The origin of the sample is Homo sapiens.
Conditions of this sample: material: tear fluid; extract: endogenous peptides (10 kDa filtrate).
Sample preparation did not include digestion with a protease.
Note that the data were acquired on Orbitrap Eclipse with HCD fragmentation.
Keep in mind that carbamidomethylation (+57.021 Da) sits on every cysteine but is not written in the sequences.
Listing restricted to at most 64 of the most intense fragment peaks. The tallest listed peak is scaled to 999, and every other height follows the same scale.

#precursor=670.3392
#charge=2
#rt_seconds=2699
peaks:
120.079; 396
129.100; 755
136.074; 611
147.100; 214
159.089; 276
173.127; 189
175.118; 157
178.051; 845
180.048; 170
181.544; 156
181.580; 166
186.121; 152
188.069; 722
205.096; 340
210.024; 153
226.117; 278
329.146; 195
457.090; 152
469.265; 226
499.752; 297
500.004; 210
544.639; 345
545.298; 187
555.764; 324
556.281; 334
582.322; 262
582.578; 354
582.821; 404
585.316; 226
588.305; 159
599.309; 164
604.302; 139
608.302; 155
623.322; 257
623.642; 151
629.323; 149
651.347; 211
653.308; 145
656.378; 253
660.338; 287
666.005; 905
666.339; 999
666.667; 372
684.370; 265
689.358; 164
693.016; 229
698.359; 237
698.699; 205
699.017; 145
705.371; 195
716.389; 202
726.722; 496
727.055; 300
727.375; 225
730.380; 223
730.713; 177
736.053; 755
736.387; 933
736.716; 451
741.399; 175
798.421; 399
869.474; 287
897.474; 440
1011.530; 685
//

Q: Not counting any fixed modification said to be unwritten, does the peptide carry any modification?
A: Nope.

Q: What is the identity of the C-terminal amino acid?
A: F, phenylalanine.

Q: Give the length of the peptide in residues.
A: 12 residues.

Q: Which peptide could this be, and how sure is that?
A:
- ARQQTVGGVNYF, probability 99%

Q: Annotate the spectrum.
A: 120.08 imm. F; 136.07 imm. Y; 329.15 y2; 585.32 b5; 656.38 a6; 684.37 b6; 741.40 b7; 798.42 b8; 897.47 b9; 1011.53 b10

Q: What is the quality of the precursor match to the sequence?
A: Expected m/z 670.3413; deviation -3.1 ppm.

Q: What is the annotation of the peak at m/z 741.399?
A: The peak at m/z 741.399 is b7: the first 7 residues (ARQQTVG), charge 1+.

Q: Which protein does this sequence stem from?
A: Cystatin-SN (CST1, P01037), residues 73 to 84.

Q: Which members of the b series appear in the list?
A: b5, b6, b7, b8, b9 and b10.